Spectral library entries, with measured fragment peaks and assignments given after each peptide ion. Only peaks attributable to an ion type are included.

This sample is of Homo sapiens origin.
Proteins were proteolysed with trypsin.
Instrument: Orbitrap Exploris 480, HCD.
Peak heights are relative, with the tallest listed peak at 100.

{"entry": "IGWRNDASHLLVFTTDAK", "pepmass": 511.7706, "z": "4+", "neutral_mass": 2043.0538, "productMz": [120.081, 129.102, 130.086, 147.113, 171.113, 201.123, 218.150, 333.177, 434.225, 519.249, 535.273, 575.792, 625.324, 632.333, 644.332, 644.665, 681.868, 682.337, 781.411, 894.493, 1007.575], "relInt": [95, 54, 38, 70, 13, 14, 52, 16, 25, 97, 47, 91, 13, 62, 66, 100, 32, 41, 34, 36, 13], "assignment": ["imm. F", "y1-H2O", "y1-NH3", "y1", "b2", "y2-NH3", "y2", "y3", "y4", "b9++", "y5", "b10++", "y16+++", "b11++", "y17+++", "y17+++ isotope", "b12++", "y6", "y7", "y8", "y9"]}
Conf.: 99%

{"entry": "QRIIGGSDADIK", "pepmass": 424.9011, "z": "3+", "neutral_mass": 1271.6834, "productMz": [129.102, 130.086, 147.113, 260.197, 268.141, 285.167, 370.257, 375.224, 381.225, 398.251, 418.899, 446.261, 494.309, 498.249, 511.336, 551.330, 561.288, 568.356, 625.378, 648.321, 705.342, 762.363, 996.475], "relInt": [42, 26, 59, 85, 17, 39, 16, 19, 23, 100, 12, 30, 20, 20, 25, 14, 42, 20, 25, 32, 22, 75, 20], "assignment": ["y1-H2O", "y1-NH3", "y1", "y2", "b2-NH3", "b2", "a3", "y3", "b3-NH3", "b3", "precursor-H2O+++", "y4", "b4-NH3", "b10-H2O++", "b4", "b5-NH3", "y5", "b5", "b6", "y6", "y7", "y8", "b10-NH3"]}
Conf.: 99%